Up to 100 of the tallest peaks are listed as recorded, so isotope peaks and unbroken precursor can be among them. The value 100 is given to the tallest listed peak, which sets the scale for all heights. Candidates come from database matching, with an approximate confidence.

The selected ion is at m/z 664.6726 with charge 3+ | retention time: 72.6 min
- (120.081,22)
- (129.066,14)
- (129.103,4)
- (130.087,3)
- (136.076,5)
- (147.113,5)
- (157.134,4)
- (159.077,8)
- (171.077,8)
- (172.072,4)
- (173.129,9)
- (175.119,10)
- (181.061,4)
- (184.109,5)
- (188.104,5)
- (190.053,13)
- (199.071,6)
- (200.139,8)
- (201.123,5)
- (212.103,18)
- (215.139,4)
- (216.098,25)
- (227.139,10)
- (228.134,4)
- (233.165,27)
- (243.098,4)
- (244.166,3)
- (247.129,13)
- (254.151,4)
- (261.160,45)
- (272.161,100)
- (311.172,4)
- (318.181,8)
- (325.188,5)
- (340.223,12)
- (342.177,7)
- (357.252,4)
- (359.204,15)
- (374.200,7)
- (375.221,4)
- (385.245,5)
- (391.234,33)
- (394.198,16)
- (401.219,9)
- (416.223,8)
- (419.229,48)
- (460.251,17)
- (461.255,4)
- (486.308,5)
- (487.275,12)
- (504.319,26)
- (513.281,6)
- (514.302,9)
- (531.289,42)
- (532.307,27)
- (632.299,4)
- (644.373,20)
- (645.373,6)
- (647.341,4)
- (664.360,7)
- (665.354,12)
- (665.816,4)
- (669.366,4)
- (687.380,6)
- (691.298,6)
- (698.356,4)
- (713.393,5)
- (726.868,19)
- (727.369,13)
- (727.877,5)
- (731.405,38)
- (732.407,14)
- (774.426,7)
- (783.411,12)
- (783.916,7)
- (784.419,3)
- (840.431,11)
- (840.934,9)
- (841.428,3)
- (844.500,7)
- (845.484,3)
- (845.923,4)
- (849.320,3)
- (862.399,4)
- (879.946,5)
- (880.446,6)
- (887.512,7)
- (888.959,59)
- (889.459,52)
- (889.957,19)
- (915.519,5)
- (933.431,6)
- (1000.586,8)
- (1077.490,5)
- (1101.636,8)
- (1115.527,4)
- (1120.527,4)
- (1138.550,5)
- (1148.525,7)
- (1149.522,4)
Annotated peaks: 175.12 is y1 +R, 359.20 is y3 +PS, 460.25 is y4 +T, 531.29 is y5 +A, 644.37 is y6 +L, 731.41 is y7 +S, 915.52 is y9 +AL, 698.36 is y13²⁺, 726.87 is y14²⁺ +G, 783.41 is y15²⁺ +L, 840.43 is y16²⁺ +N, 888.96 is y17²⁺ +P, 216.10 is b2 +TN, 1077.49 is b10, 1148.53 is b11 +A, 342.18 is y3-NH3, 513.28 is y5-H2O, 713.39 is y7-H2O, 879.95 is y17-H2O²⁺, 880.45 is y17-NH3²⁺, 199.07 is b2-NH3, 188.10 is a2, 1120.53 is a11, 254.15 is int. ALS-H2O, 272.16 is int. ALS, 325.19 is int. PNL, 385.25 is int. ALSL, 632.30 is int. PNLGLD[Cation:Na], 461.26 is y4 M+1, 645.37 is y6 M+1, 727.37 is y14²⁺ M+1, 727.88 is y14²⁺ M+2, 732.41 is y7 M+1, 783.92 is y15²⁺ M+1, 784.42 is y15²⁺ M+2, 840.93 is y16²⁺ M+1, 841.43 is y16²⁺ M+2, 889.46 is y17²⁺ M+1, 889.96 is y17²⁺ M+2, 1149.52 is b11 M+1
Ranking:
#1 TNPNLGLDTEALSLATPSR + a sodium ion in place of a proton (+21.982 Da) (site open) [0.90]
Precursor neutral mass: 1990.996 Da

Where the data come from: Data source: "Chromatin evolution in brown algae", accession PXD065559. Experimental condition: organism: Undaria pinnatifida; medium: Provasoli enriched seawater; extract: acid-extracted histones, in-gel trypsin digest; method: Orbitrap Astral, data-dependent acquisition. For digestion, trypsin was used. Spectra were acquired by HCD fragmentation.